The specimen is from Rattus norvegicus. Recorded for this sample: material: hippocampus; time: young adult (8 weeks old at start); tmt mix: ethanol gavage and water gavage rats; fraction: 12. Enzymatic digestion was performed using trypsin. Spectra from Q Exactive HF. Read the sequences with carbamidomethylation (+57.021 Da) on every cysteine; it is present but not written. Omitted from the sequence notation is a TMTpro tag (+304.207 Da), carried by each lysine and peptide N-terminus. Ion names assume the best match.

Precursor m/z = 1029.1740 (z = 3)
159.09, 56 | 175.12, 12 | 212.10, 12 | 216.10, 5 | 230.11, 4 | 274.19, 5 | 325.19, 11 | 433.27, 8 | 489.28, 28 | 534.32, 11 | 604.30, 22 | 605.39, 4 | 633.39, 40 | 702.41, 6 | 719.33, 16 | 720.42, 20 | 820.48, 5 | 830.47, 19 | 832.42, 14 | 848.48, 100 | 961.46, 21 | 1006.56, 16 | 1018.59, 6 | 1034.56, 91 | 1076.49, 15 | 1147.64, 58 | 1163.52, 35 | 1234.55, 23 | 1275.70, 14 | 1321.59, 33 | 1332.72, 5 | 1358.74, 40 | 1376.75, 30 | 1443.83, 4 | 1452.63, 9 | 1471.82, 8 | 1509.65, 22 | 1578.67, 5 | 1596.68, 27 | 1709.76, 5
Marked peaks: 175.12 (y_1) | 274.19 (y_2) | 489.28 (y_4) | 604.30 (y_5) | 719.33 (y_6) | 832.42 (y_7) | 961.46 (y_8) | 1076.49 (y_9) | 1163.52 (y_10) | 1234.55 (y_11) | 1321.59 (y_12) | 1452.63 (y_13) | 1509.65 (y_14) | 1596.68 (y_15) | 1709.76 (y_16) | 433.27 (b_1) | 534.32 (b_2) | 633.39 (b_3) | 720.42 (b_4) | 848.48 (b_5) | 1034.56 (b_6) | 1147.64 (b_7) | 1275.70 (b_8) | 1376.75 (b_9) | 1578.67 (y_15-H2O) | 702.41 (b_4-H2O) | 830.47 (b_5-H2O) | 1358.74 (b_9-H2O) | 1471.82 (b_10-H2O) | 605.39 (a_3) | 820.48 (a_5) | 1006.56 (a_6) | 212.10 (int. QT-H2O) | 216.10 (int. SQ) | 230.11 (int. QT) | 159.09 (immonium W)
Peptide candidates:
1. QTVSQWLQTLSGMSASDELDDSQVR: 99%
Modifications: only the fixed ones; Formula: C123[13C]7H210N34[15N]2O48S; Monoisotopic mass: 3084.4994 Da; Error: +0.2 ppm; Backbone bonds with an ion: 23 of 24; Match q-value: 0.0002; Order not shown by the fragments: S22-Q23